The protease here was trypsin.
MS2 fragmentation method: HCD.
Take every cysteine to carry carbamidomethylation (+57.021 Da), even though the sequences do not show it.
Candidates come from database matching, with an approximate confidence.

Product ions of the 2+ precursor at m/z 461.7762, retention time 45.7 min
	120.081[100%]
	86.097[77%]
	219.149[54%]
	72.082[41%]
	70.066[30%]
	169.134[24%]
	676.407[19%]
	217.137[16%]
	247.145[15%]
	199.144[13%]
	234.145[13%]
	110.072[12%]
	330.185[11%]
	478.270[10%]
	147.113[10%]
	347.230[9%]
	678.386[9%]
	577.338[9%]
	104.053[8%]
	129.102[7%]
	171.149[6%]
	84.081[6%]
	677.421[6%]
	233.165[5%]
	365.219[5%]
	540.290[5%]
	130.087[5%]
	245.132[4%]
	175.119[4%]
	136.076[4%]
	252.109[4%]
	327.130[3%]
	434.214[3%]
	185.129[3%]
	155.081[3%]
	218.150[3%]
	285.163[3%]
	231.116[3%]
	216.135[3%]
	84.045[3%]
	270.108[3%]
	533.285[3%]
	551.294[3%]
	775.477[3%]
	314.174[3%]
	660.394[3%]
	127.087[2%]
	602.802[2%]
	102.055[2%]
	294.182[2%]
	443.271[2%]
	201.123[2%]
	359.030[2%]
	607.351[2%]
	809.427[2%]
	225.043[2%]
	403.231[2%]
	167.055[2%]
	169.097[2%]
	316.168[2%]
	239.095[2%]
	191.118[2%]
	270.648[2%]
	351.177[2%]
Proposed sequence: FVVVMLSK - 99%
Modifications: none
Molecular formula: C44H75N9O10S
Calculated mass: 921.5358 Da
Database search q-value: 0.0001
Neutral mass: 921.538 Da
Order taken from the database: none
Annotation:
  120.08 immonium F
  86.10 immonium L/I
  219.15 a2
  72.08 immonium V
  676.41 y6
  217.14 internal ML-28
  247.15 b2
  199.14 internal VV
  234.15 y2
  330.19 internal VVM
  478.27 y4
  147.11 y1
  347.23 y3
  577.34 y5
  104.05 immonium M
  129.10 y1-18
  171.15 internal VV-28
  84.08 immonium K-17
  130.09 y1-17
  245.13 internal ML
  231.12 internal VM
  216.14 y2-18
  775.48 y7
  443.27 internal VVML
  201.12 internal LS